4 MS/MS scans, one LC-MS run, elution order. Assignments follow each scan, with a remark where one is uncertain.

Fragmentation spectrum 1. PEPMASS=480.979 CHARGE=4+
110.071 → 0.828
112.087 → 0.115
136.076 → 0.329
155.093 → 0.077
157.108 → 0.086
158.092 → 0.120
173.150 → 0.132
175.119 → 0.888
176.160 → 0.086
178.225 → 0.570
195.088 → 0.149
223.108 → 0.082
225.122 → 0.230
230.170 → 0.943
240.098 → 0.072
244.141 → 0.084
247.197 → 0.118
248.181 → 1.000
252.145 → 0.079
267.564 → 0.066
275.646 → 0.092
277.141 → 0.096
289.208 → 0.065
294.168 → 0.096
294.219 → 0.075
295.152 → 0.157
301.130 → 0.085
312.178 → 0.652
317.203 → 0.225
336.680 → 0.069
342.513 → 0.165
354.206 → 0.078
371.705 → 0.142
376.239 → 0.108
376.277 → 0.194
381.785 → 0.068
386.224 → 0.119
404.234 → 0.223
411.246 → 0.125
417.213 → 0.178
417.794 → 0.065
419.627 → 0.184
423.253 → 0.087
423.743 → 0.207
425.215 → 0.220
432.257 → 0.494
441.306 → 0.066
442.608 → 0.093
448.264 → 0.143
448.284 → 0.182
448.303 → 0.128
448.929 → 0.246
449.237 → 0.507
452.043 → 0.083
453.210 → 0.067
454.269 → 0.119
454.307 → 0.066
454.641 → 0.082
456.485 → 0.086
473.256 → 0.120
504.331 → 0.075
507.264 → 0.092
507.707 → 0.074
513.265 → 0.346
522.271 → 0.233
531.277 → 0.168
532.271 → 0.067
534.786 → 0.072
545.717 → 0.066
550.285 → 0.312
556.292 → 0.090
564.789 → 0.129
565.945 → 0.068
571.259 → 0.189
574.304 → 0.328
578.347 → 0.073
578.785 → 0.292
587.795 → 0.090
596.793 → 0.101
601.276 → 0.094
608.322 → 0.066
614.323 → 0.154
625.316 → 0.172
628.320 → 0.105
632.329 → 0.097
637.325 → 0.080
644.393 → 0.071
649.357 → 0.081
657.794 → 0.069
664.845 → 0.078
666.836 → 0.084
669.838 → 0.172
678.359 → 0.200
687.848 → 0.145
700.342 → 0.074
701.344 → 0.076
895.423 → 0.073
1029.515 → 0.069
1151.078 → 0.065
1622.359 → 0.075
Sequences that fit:
#1 (+229.16)-SSST(+79.97)PTRDMVTHHR: leaning
#2 (+229.16)-SSS(+79.97)TPTRDMVTHHR: doubtful
Too few site-determining ions to place the modification firmly.
Protein match: ATPase family AAA domain-containing protein 5 (Atad5, Q4QY64); Precursor neutral mass: 1919.887 Da
Labelled peaks, assuming the first: 110.071 -> imm. H | 112.087 -> imm. R-NH3 | 157.108 -> y1-H2O | 158.092 -> y1-NH3 | 175.119 -> y1 | 225.122 -> y3^2 | 230.170 -> tag ion | 275.646 -> y4^2 | 289.208 -> a1 | 294.168 -> y2-H2O | 295.152 -> y2-NH3 | 312.178 -> y2 | 317.203 -> b1 | 376.239 -> a2 | 386.224 -> b2-H2O | 404.234 -> b2 | 417.213 -> y10^3 | 449.237 -> y3 | 456.485 -> prec-H3PO4^4 | 473.256 -> b3-H2O | 522.271 -> b8-H3PO4^2 | 532.271 -> y4-H2O | 550.285 -> y4 | 571.259 -> b8^2 | 574.304 -> b4-H3PO4 | 587.795 -> b9-H3PO4^2 | 601.276 -> int. PTRDM | 625.316 -> y10^2 | 632.329 -> y5-NH3 | 637.325 -> b10-H3PO4^2 | 649.357 -> y5 | 666.836 -> y11-H3PO4^2 | 687.848 -> b11-H3PO4^2 | 700.342 -> int. PTRDMV | 895.423 -> y7

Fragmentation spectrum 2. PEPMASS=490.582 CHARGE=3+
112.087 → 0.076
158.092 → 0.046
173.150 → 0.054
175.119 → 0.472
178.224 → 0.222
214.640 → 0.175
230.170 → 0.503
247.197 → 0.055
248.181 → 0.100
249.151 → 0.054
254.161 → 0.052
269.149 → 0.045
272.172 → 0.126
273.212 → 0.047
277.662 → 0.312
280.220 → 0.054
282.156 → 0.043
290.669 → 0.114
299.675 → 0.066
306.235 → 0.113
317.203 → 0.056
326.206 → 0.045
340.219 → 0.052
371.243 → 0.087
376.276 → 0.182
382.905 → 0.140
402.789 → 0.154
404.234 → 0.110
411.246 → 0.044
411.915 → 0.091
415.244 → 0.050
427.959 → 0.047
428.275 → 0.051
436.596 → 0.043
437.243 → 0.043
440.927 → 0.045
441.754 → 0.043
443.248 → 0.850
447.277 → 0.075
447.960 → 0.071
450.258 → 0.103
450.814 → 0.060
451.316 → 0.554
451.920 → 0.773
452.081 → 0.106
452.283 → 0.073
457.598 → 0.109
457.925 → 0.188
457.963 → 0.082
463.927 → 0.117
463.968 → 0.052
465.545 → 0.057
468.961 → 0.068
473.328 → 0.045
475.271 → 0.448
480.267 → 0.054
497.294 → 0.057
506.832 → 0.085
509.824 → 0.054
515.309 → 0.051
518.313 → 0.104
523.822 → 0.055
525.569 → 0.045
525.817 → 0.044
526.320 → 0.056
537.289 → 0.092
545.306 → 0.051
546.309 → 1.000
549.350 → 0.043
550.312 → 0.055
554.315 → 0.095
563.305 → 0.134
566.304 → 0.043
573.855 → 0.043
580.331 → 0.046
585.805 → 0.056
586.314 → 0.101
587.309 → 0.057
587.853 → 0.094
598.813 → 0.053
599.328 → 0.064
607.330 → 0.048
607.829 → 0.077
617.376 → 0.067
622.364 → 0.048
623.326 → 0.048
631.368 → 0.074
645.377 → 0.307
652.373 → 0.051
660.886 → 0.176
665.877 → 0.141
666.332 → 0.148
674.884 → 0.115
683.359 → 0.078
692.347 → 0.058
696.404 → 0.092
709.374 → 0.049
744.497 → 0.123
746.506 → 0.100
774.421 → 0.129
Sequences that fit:
#1 (+229.16)-SSAAVETS(+79.97)PRR: confident
Mods: a TMT 6/10/11-plex tag on the N-terminus and phosphorylation on S8; Protein match: Pleckstrin homology domain-containing family G member 3 (Plekhg3, Q4VAC9); Precursor neutral mass: 1468.724 Da
Labelled peaks: 112.087 -> imm. R-NH3 | 158.092 -> y1-NH3 | 175.119 -> y1 | 214.640 -> y3^2 | 230.170 -> tag ion | 249.151 -> y4-H3PO4^2 | 299.675 -> y5-H3PO4^2 | 317.203 -> b1 | 404.234 -> b2 | 411.246 -> y3-NH3 | 428.275 -> y3 | 447.277 -> a3 | 457.925 -> prec-H3PO4^3 | 475.271 -> b3 | 497.294 -> y4-H3PO4 | 518.313 -> a4 | 546.309 -> b4 | 599.328 -> b10-H3PO4^2 | 645.377 -> b5 | 774.421 -> b6

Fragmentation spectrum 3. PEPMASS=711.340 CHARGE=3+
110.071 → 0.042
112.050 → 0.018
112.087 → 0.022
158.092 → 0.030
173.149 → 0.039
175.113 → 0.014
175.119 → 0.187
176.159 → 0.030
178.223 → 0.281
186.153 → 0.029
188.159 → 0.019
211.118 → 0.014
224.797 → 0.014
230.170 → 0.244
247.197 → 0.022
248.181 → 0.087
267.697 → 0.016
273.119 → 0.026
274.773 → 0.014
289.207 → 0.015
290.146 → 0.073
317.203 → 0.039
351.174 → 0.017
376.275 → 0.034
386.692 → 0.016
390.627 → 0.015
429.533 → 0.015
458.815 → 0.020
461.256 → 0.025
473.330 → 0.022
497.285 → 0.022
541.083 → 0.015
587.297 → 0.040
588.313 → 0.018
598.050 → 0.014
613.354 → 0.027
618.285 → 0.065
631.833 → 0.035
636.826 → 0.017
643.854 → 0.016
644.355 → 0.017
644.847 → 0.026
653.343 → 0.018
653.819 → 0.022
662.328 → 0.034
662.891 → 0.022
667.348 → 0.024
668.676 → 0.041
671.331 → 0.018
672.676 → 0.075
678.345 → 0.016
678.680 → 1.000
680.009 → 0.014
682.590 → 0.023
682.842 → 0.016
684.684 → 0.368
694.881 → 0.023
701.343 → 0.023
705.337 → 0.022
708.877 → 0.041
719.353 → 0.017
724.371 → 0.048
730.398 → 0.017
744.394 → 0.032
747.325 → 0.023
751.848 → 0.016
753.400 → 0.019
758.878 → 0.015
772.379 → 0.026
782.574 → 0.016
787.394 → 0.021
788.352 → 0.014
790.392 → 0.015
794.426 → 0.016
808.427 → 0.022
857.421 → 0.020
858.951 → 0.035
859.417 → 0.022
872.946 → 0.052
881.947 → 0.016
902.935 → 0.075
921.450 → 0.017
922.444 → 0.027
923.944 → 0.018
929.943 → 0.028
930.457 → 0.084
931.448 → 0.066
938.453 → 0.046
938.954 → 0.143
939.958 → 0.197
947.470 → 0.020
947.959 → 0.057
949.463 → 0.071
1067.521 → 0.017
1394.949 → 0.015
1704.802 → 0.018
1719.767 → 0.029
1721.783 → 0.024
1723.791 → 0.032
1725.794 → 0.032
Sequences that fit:
#1 (+229.16)-SGSGS(+79.97)GGASAK(+229.16)EAQEDR: confident
Mods: a TMT 6/10/11-plex tag on the N-terminus, phosphorylation on S5 and a TMT 6/10/11-plex tag on K11; Protein match: Serine/threonine-protein kinase WNK1 (Wnk1, P83741); Precursor neutral mass: 2130.998 Da
Labelled peaks: 112.087 -> imm. R-NH3 | 158.092 -> y1-NH3 | 175.119 -> y1 | 230.170 -> tag ion | 273.119 -> y2-NH3 | 289.207 -> a1 | 290.146 -> y2 | 317.203 -> b1 | 461.256 -> b3 | 587.297 -> b5-H3PO4 | 588.313 -> y8^2 | 618.285 -> y5 | 631.833 -> y9^2 | 644.355 -> b11-H3PO4^2 | 667.348 -> y10^2 | 678.680 -> prec-H3PO4^3 | 701.343 -> b7-H3PO4 | 705.337 -> prec-H2O^3 | 708.877 -> b12-H3PO4^2 | 724.371 -> y12^2 | 744.394 -> b13-H3PO4^2 | 747.325 -> y6 | 758.878 -> y13-H3PO4^2 | 772.379 -> b8-H3PO4 | 787.394 -> y14-H3PO4^2 | 808.427 -> b14-H3PO4^2 | 857.421 -> b14^2 | 859.417 -> b9-H3PO4 | 872.946 -> b15-H3PO4^2 | 930.457 -> b10-H3PO4

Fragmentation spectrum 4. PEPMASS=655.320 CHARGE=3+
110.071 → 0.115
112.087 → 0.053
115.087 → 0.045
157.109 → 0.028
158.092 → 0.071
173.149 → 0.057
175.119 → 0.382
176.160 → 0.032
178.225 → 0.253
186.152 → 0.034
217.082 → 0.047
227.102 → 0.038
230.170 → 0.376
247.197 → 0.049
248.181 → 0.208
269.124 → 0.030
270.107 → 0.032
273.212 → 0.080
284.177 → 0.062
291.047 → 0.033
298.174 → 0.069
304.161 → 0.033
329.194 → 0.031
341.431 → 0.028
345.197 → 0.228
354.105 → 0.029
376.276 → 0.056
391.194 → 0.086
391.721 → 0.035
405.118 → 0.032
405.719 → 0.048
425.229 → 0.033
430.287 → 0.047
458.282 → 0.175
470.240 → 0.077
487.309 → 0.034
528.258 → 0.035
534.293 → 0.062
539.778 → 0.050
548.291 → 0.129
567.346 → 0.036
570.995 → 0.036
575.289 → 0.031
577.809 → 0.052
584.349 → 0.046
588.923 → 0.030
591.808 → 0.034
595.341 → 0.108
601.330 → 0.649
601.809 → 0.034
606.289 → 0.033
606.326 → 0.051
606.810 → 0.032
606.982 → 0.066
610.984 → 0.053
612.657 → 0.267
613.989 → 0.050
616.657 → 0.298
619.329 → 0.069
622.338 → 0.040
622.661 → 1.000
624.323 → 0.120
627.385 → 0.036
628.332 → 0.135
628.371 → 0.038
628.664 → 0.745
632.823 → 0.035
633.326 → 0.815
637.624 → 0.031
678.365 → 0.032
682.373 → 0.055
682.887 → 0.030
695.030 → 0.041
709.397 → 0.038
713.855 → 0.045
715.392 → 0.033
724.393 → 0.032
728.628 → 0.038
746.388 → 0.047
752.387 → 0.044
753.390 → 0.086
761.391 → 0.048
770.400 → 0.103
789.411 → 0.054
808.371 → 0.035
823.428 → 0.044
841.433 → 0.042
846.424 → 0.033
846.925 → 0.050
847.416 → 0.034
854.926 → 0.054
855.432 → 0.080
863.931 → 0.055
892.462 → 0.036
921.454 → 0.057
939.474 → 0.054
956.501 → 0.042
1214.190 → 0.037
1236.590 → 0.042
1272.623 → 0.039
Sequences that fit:
#1 (+229.16)-DLHSQERST(+79.97)PLSER: confident
Mods: a TMT 6/10/11-plex tag on the N-terminus and phosphorylation on T9; Precursor neutral mass: 1962.938 Da
Labelled peaks: 110.071 -> imm. H | 112.087 -> imm. R-NH3 | 157.109 -> y1-H2O | 158.092 -> y1-NH3 | 175.119 -> y1 | 217.082 -> int. SE | 230.170 -> tag ion | 298.174 -> b3^2 | 304.161 -> y2 | 345.197 -> b1 | 391.194 -> y3 | 405.719 -> b5^2 | 430.287 -> a2 | 458.282 -> b2 | 470.240 -> b6^2 | 539.778 -> b7-NH3^2 | 548.291 -> b7^2 | 567.346 -> a3 | 591.808 -> b8^2 | 595.341 -> b3 | 601.330 -> y5 | 622.661 -> prec-H3PO4^3 | 633.326 -> b9-H3PO4^2 | 682.373 -> b4 | 761.391 -> y13-H3PO4^2 | 846.424 -> b13-H3PO4^2 | 846.925 -> b13-H3PO4^2 13C | 939.474 -> b6

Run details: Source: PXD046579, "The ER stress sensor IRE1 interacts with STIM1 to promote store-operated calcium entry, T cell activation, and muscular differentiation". The biological material was derived from Mus musculus. The sample: strain: mouse embryonic fibroblasts; material: cells; medium: 25 mM glucose medium; extract: Fe-NTA phosphopeptide enrichment; mixed genotypes: IRE1 knockout and IRE1 knockout with IRE1-HA re-expression. Cleaved with trypsin. Acquisition details: instrument Orbitrap Fusion Lumos, fragmentation HCD.